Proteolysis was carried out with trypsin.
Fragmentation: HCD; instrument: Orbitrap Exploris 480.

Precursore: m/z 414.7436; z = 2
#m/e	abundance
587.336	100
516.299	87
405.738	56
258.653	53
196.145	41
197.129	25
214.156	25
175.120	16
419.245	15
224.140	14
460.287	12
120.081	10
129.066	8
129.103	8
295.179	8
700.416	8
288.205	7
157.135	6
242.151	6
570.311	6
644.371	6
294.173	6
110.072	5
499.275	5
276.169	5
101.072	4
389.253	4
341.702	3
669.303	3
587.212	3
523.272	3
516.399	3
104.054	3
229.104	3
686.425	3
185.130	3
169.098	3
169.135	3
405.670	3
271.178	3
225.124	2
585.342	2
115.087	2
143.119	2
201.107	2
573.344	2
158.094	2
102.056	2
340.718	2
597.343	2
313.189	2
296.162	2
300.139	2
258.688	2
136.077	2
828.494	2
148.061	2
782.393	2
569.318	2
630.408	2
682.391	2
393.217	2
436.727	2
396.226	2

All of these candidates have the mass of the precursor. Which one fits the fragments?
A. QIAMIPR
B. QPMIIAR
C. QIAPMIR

C; QIAPMIR.

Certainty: firm
Ion assignments:
a1 101.072
imm M 104.054
int IA-CO 157.135
y1-NH3 158.094
int AP 169.098
y1 175.120
int IA 185.130
int PM-CO 201.107
a2 214.156
b2-H2O 224.140
b2-NH3 225.124
int PM 229.104
b2 242.151
y4^2 258.653
y2-NH3 271.178
y2 288.205
y5^2 294.173
b3-H2O 295.179
b3-NH3 296.162
int APM 300.139
b3 313.189
b4-NH3 393.217
precursor-H2O^2 405.738
y3 419.245
y4-NH3 499.275
y4 516.299
b5-H2O 523.272
y5-NH3 570.311
y5 587.336
y6 700.416